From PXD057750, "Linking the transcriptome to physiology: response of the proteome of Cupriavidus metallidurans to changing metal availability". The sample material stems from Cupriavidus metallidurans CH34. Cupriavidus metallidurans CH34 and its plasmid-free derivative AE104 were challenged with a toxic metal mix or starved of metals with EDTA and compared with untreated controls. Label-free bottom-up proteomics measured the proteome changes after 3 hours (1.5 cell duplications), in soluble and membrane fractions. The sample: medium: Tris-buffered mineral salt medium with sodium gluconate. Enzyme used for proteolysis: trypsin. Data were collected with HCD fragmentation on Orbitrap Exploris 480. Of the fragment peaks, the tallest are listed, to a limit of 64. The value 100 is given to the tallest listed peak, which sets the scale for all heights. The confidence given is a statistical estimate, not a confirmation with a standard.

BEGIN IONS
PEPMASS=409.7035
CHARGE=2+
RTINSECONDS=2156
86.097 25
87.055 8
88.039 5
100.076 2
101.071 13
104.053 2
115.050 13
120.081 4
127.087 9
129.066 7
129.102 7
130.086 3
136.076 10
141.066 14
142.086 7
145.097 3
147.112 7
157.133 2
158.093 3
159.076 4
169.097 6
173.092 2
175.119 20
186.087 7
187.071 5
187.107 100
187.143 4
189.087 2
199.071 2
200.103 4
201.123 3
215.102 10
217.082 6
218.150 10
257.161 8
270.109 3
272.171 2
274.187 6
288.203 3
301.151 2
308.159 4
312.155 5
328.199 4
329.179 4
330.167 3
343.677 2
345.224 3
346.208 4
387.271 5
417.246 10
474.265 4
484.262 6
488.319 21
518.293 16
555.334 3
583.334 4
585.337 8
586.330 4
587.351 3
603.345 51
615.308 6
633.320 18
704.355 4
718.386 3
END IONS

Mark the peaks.
- y1 +K, 147.112
- y2 +A, 218.150
- y3 +Q, 346.208
- y4 +A, 417.246
- y5 +T, 518.293
- y6 +D, 633.320
- y7 +A, 704.355
- b2 +GG, 115.050
- b3 +A, 186.087
- y1-18, 129.102
- y1-17, 130.086
- y2-17, 201.123
- y3-18, 328.199
- y3-17, 329.179
- y6-18, 615.308
- y6-18^2+, 308.159
- y7-18^2+, 343.677
- a2, 87.055
- a3, 158.093
- int. TAQ, 301.151
- imm. D, 88.039
- imm. Q, 101.071

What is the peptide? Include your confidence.
GGADTAQAK
Match confidence: confident